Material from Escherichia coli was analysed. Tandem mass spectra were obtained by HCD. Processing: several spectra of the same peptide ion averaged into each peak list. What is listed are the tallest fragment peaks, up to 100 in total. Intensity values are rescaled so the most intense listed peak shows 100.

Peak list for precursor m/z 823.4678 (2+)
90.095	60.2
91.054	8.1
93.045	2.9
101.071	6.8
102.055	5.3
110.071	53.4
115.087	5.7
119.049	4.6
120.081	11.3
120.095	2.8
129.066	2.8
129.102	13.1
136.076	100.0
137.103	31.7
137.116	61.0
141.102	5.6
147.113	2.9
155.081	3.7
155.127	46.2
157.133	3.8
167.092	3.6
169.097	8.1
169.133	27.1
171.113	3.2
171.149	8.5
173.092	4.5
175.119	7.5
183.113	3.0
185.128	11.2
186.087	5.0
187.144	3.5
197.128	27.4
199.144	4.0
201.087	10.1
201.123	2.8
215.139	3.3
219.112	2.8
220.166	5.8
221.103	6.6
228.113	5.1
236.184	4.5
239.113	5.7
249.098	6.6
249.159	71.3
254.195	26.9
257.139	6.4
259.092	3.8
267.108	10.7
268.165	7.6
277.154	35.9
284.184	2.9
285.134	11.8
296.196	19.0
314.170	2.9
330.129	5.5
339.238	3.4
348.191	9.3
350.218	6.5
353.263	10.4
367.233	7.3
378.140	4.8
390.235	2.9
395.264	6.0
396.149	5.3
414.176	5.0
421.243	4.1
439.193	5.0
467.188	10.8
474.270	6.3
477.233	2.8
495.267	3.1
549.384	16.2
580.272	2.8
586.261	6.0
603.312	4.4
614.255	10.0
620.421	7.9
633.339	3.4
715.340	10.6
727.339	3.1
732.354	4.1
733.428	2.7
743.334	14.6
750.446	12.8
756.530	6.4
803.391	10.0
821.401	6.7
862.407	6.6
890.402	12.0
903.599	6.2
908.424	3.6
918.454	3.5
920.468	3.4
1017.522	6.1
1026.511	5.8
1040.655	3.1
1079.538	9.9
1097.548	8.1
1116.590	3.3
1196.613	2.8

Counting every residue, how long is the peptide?
The peptide is 14 residues long.

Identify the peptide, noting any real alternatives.
YLAEEHFK[+8.0142]APVVVK[+8.0142]
Match probability: 99%

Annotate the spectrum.
155.127 [y1] | 254.195 [y2] | 353.263 [y3] | 549.384 [y5] | 620.421 [y6] | 756.530 [y7] | 903.599 [y8] | 1040.655 [y9] | 277.154 [b2] | 348.191 [b3] | 477.233 [b4] | 743.334 [b6] | 890.402 [b7] | 1026.511 [b8] | 1097.548 [b9] | 137.116 [y1-H2O] | 236.184 [y2-H2O] | 733.428 [y13-NH3 2+] | 1079.538 [b9-H2O] | 249.159 [a2] | 715.340 [a6] | 862.407 [a7] | 141.102 [internal AP-CO] | 157.133 [internal LA-CO] | 169.097 [internal AP] | 169.133 [internal PV-CO] | 171.149 [internal VV-CO] | 173.092 [internal AE-CO] | 185.128 [internal LA] | 197.128 [internal PV] | 199.144 [internal VV] | 201.087 [internal AE] | 239.113 [internal EH-CO] | 249.098 [internal EH-H2O] | 257.139 [internal HF-CO] | 259.092 [internal EE] | 267.108 [internal EH] | 268.165 [internal APV] | 284.184 [internal FK[+8.0142]] | 285.134 [internal HF] | 296.196 [internal PVV] | 314.170 [internal LAE] | 330.129 [internal AEE] | 367.233 [internal APVV] | 378.140 [internal EEH-H2O] | 395.264 [internal PVVV] | 396.149 [internal EEH] | 414.176 [internal EHF] | 421.243 [internal HFK[+8.0142]] | 467.188 [internal AEEH] | 102.055 [E immonium] | 110.071 [H immonium] | 120.081 [F immonium] | 136.076 [Y immonium]